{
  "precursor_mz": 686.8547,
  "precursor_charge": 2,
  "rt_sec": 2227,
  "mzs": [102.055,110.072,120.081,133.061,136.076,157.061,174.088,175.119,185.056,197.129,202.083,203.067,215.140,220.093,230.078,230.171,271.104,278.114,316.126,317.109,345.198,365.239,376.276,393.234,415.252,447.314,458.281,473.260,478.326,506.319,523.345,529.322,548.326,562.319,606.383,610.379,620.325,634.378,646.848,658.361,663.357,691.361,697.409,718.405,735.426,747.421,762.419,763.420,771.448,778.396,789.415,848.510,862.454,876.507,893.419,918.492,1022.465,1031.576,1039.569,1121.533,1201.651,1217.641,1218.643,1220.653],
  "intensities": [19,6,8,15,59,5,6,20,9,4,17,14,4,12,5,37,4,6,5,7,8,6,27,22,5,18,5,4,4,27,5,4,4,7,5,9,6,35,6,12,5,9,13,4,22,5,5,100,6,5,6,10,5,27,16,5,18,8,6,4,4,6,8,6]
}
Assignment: [TMT6plex]-YLQEIYNSN, probability 99%
Formula: C59[13C]4H94N13[15N]O20 | Theoretical neutral mass: 1371.6873 Da | Precursor mass error: +5.5 ppm | Cleavages seen: 8 of 8 | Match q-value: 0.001 | Protein match: Fibrinogen gamma chain (FGG, P02679) | Position in protein: 135-143 | Species: Homo sapiens | Observed mass: 1371.695 Da | Termini: one end was not made by the enzyme
Identified fragments: 133.06 -> y1 +N, 220.09 -> y2 +S, 393.23 -> b1 +[TMT6plex]-Y, 506.32 -> b2 +L, 634.38 -> b3 +Q, 763.42 -> b4 +E, 876.51 -> b5 +I, 1039.57 -> b6 +Y, 202.08 -> y2-H2O, 203.07 -> y2-NH3, 316.13 -> y3-H2O, 317.11 -> y3-NH3, 365.24 -> a1, 478.33 -> a2, 606.38 -> a3, 735.43 -> a4, 848.51 -> a5, 278.11 -> int YN, 102.06 -> imm E, 136.08 -> imm Y, 230.17 -> intact tag

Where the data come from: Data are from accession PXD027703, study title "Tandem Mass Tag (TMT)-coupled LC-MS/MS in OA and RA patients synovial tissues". The sample material stems from Homo sapiens. The sample: run type: fraction series; material: synovial tissue; mixed groups: rheumatoid arthritis pools and osteoarthritis pools; extract: high pH reversed-phase peptide fraction. Proteolysis was carried out with trypsin. Instrument used: Q Exactive. Fragmentation used: HCD.